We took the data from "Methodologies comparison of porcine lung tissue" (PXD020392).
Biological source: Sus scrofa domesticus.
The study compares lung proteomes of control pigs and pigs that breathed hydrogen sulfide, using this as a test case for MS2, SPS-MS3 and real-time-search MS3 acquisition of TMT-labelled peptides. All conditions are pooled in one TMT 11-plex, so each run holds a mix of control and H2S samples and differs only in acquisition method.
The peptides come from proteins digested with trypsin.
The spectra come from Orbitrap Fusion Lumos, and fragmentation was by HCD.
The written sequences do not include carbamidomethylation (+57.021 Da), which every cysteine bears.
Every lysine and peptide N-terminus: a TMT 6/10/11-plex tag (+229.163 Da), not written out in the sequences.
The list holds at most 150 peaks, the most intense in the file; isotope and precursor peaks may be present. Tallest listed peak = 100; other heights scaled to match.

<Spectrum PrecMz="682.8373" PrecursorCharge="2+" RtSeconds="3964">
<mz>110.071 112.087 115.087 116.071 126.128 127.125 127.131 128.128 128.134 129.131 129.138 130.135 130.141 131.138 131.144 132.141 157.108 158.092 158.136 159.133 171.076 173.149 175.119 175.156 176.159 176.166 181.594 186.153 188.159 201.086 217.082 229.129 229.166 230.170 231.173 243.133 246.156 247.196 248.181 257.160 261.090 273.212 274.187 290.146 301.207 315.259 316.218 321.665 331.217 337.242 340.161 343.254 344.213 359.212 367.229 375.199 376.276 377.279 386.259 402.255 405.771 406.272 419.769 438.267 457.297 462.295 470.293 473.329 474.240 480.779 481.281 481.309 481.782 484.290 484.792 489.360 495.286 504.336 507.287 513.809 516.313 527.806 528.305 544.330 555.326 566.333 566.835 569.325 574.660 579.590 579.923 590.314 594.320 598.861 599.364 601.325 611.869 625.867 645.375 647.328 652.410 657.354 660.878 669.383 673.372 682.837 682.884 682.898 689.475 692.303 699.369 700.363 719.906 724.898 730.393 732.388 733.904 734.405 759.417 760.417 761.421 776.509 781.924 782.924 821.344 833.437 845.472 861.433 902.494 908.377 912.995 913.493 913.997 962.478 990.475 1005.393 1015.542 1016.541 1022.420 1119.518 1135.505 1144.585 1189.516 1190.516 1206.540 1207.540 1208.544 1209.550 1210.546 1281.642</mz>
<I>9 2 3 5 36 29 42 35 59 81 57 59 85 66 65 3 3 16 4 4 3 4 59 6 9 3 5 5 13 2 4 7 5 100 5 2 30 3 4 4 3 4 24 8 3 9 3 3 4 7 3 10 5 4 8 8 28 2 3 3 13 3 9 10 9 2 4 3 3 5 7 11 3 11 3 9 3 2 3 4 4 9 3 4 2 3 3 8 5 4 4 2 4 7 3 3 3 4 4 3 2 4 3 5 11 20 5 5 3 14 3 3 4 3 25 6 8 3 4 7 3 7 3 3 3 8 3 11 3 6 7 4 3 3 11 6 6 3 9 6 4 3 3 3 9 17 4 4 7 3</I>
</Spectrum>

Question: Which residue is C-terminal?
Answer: R, arginine.

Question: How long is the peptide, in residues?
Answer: 10 residues long.

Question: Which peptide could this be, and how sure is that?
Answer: LNSEGMEEAR
Est. probability: 99%

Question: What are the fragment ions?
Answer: 112.087 -> imm. R-17; 126.128 -> reporter ion; 127.125 -> reporter ion; 127.131 -> reporter ion; 128.128 -> reporter ion; 128.134 -> reporter ion; 129.131 -> reporter ion; 129.138 -> reporter ion; 130.135 -> reporter ion; 130.141 -> reporter ion; 131.138 -> reporter ion; 131.144 -> reporter ion; 132.141 -> reporter ion isotope; 157.108 -> y1-18; 158.092 -> y1-17; 175.119 -> y1; 229.129 -> y2-17; 230.170 -> tag ion; 231.173 -> tag ion isotope; 246.156 -> y2; 315.259 -> a1; 343.254 -> b1; 375.199 -> y3; 457.297 -> b2; 544.330 -> b3; 645.375 -> a4; 673.372 -> b4; 682.837 -> precursor(2+); 692.303 -> y6; 730.393 -> b5; 821.344 -> y7; 833.437 -> a6; 861.433 -> b6; 908.377 -> y8; 962.478 -> a7; 990.475 -> b7; 1005.393 -> y9-17; 1022.420 -> y9; 1119.518 -> b8

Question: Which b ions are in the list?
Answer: b1, b2, b3, b4, b5, b6, b7 and b8.

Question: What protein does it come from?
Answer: Phosphoglycerate mutase (BPGM, A0A8D1S775), residues 30 to 39.

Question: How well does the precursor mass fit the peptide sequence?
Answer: With a calculated m/z of 682.8375, the error comes to -0.3 ppm.

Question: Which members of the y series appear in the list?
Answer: y1, y2, y3, y6, y7, y8 and y9.